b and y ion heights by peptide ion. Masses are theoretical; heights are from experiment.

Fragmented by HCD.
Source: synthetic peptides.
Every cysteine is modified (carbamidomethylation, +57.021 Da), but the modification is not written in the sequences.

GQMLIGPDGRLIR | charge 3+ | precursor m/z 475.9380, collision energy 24
175.12 2 y1
186.09 26 b2
307.71 8 y5^2
317.13 11 b3
413.75 5 y7^2
430.21 5 b4
442.26 49 y8^2
498.80 66 y9^2
543.30 2 b5
555.34 53 y10^2
614.41 1 y5
620.86 100 y11^2

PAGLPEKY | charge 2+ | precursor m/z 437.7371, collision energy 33
169.10 41 b2
182.08 16 y1
226.12 88 b3
310.18 60 y2
339.20 55 b4
436.26 11 b5
439.22 8 y3
536.27 100 y4
565.30 12 b6
649.36 5 y5
706.38 17 y6
777.41 38 y7

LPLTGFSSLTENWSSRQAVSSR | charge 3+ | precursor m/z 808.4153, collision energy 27
175.12 4 y1
211.14 31 b2
324.23 9 b3
425.28 7 b4
639.32 7 y11^2
703.84 2 y12^2
754.37 11 y13^2
810.91 7 y14^2
854.42 16 y15^2
897.94 40 y16^2
971.47 27 y17^2
999.99 69 y18^2
1050.51 100 y19^2
1107.05 49 y20^2
1155.58 11 y21^2